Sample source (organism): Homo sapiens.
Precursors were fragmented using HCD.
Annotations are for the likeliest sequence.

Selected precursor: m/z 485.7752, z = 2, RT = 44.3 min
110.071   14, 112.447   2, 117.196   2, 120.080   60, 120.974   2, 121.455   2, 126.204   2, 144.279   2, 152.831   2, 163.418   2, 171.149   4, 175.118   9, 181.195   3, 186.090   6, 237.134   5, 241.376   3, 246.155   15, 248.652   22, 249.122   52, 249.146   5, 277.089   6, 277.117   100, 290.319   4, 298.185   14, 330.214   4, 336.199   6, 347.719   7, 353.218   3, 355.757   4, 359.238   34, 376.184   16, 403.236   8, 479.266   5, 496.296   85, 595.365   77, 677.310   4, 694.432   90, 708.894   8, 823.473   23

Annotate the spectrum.
110.071	imm H
120.080	imm F
175.118	y1
237.134	int(VH)
246.155	y2
248.652	y4++
249.122	a2
277.117	b2
298.185	y5++
336.199	int(VVH)
347.719	y6++
359.238	y3
376.184	b3
403.236	y7-H2O++
479.266	y4-NH3
496.296	y4
595.365	y5
694.432	y6
823.473	y7

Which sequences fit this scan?
FEVVHLAR
Probability correct: 0.99
Competing matches: nothing close

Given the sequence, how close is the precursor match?
The calculated m/z equals 485.7771; accordingly, the error equals -3.9 ppm.

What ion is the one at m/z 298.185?
The ion y5++ accounts for m/z 298.185: the last 5 residues (VHLAR), charge 2+.